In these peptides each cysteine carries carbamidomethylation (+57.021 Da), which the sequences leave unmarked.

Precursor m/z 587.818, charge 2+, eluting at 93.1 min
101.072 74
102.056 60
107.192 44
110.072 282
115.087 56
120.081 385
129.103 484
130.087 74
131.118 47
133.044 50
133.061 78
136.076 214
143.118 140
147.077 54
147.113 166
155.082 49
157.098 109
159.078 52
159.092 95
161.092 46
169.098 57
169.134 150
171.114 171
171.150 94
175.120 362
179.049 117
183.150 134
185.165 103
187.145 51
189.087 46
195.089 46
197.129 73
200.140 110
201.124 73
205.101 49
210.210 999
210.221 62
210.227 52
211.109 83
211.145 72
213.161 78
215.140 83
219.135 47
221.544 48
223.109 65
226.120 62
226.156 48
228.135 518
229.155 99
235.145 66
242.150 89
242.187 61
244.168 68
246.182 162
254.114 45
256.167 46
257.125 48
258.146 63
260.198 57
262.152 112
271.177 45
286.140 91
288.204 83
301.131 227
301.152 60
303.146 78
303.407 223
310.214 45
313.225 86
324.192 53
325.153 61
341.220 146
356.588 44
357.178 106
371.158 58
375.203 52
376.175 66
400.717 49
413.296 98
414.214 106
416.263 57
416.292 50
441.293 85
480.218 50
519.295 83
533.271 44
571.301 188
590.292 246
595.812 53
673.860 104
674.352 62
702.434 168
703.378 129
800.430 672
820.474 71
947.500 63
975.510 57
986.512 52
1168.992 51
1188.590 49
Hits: {"INFPIGGATER": "very high"}
Modifications: none
Formula: C52H83N15O16
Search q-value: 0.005
Protein's organism: Drosophila melanogaster
Order not fixed by the main ion series: I1-N2, G7-E10
Labelled peaks: 102.056 is imm E, 120.081 is imm F, 175.120 is y1, 200.140 is a2, 211.109 is b2-NH3, 228.135 is b2, 375.203 is b3, 400.717 is y8 2+, 533.271 is y5, 590.292 is y6, 703.378 is y7, 800.430 is y8, 947.500 is y9

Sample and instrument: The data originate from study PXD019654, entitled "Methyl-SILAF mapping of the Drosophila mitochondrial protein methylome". Organism: Drosophila melanogaster. The protease here was trypsin. The fragmentation method was HCD.